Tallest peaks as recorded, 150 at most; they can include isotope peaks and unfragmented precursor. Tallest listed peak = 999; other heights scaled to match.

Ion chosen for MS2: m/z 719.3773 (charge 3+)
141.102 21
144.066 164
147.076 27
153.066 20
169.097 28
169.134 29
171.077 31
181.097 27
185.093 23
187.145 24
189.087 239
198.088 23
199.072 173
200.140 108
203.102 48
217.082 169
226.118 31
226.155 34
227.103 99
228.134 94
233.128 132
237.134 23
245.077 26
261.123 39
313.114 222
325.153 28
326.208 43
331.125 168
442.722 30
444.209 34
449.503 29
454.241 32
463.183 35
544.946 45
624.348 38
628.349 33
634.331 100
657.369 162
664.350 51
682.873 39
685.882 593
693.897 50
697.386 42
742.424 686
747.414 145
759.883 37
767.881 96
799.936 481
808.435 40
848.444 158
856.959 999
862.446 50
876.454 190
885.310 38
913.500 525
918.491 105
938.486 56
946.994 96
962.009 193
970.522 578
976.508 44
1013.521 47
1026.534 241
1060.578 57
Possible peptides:
#1 DTNLNDLGPRALEIYRAQP | 99%
Modifications: none; Chemical formula: C93H150N28O31; Calculated monoisotopic mass: 2155.1022 Da; Mass error: +3.7 ppm; Backbone bonds with an ion: 11 of 18; From protein: Disintegrin and metalloproteinase domain-containing protein 8 (Adam8, Q05910); Protein positions: 168-186; Organism: Mus musculus; Neutral mass: 2155.110 Da
Marked peaks: {"189.087": "a2", "199.072": "b2-H2O", "200.140": "int NL-CO", "217.082": "b2", "226.118": "y2-H2O", "227.103": "y2-NH3", "228.134": "int NL", "313.114": "b3-H2O", "331.125": "b3", "444.209": "b4", "454.241": "y4-NH3", "634.331": "y5", "657.369": "y11^2", "685.882": "y12^2", "742.424": "y13^2", "747.414": "y6", "799.936": "y14^2", "848.444": "y15-NH3^2", "856.959": "y15^2", "876.454": "y7", "913.500": "y16^2", "962.009": "y17-NH3^2", "970.522": "y17^2", "1060.578": "y9"}

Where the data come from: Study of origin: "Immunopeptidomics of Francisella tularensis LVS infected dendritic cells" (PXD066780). Take into account that no protease digestion was applied to these peptides. Instrument for these spectra: Q Exactive.